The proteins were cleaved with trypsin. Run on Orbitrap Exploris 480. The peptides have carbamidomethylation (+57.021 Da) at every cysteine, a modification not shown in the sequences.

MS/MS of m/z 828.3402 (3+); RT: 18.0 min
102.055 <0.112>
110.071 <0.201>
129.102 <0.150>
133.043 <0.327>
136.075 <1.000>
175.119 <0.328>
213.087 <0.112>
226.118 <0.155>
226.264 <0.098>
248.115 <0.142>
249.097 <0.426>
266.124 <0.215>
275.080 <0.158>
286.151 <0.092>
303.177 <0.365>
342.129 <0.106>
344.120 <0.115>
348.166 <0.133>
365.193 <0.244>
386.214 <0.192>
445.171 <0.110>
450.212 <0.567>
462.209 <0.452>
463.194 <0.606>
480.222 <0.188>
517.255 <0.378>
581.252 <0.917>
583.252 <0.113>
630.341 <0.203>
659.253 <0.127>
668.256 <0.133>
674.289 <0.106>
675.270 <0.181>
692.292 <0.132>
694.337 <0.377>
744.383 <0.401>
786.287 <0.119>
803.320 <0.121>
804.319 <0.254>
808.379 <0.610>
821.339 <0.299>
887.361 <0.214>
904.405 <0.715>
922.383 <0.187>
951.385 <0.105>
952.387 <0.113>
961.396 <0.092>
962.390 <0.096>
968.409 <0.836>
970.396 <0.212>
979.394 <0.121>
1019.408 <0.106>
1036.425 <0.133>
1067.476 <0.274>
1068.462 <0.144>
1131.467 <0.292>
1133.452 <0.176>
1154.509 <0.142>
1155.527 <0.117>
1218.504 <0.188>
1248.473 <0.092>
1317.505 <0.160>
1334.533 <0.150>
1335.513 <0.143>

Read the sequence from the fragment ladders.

The precursor has m/z 828.3402 and charge 3+, which gives a neutral mass of 2481.999 Da.

y series, read from the C-terminus, beginning at water plus a proton (19.018):
y1 175.119: +156.101 = R
y2 303.177: +128.058 = Q
y3 450.212: +147.035 = M(+15.99)
y4 581.252: +131.040 = M
y5 694.337: +113.085 = L/I
y6 808.379: +114.042 = N
y7 968.409: +160.030 = C(+57.02)
y8 1131.467: +163.058 = Y
y9 1218.504: +87.037 = S
From the final y ion to the whole peptide (MH+): 1264.50 = an unresolved gap

Stepping through the b ions from the N-terminus, beginning from a proton (1.007):
b2 266.124: +265.117 = possibly H + Q
b3 365.193: +99.069 = V
b4 480.222: +115.029 = D
b6 692.292: +212.070 = possibly D + P
b7 821.339: +129.047 = E
b8 922.383: +101.044 = T
b ion 1036.425: +114.042 = maybe N, or G + G

b 1036.425 plus y 1218.504 differs from the neutral mass plus two protons by 229.08 = possibly D + N

These steps get as far as [gap 265.117]VD[gap 212.070]ET[gap 114.042][gap 229.08]SYCNLMM(ox)QR, leaving the gaps open. L is written for L/I.

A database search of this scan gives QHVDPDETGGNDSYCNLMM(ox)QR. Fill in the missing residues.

QH accounts for the 265.117 gap (calc. 265.117).
PD accounts for the 212.070 gap (calc. 212.080).
GG accounts for the 114.042 gap (calc. 114.043).
ND accounts for the 229.08 gap (calc. 229.070).
Its calculated mass is 2481.995 Da, and the precursor gives 2481.999.

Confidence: 98%
Matched peaks:
- 102.055: imm E
- 110.071: imm H
- 133.043: imm C(cam)
- 136.075: imm Y
- 175.119: y1
- 213.087: int DP
- 248.115: b2-H2O
- 249.097: b2-NH3
- 266.124: b2
- 275.080: int CN
- 286.151: y2-NH3
- 303.177: y2
- 342.129: int PDE
- 344.120: int GGND
- 348.166: b3-NH3
- 365.193: b3
- 386.214: y3-CH4SO
- 450.212: y3
- 462.209: b4-H2O
- 463.194: b4-NH3
- 480.222: b4
- 517.255: y4-CH4SO
- 581.252: y4
- 630.341: y5-CH4SO
- 668.256: b13-NH3^2
- 674.289: b6-H2O
- 675.270: b6-NH3
- 692.292: b6
- 694.337: y5
- 744.383: y6-CH4SO
- 804.319: b7-NH3
- 808.379: y6
- 821.339: b7
- 904.405: y7-CH4SO
- 922.383: b8
- 951.385: y7-NH3
- 952.387: y7-NH3+i
- 961.396: b9-H2O
- 962.390: b9-NH3
- 968.409: y7
- 1019.408: b10-NH3
- 1036.425: b10
- 1067.476: y8-CH4SO
- 1131.467: y8
- 1133.452: b11-NH3
- 1154.509: y9-CH4SO
- 1218.504: y9
- 1248.473: b12-NH3
- 1334.533: b13-H2O
- 1335.513: b13-NH3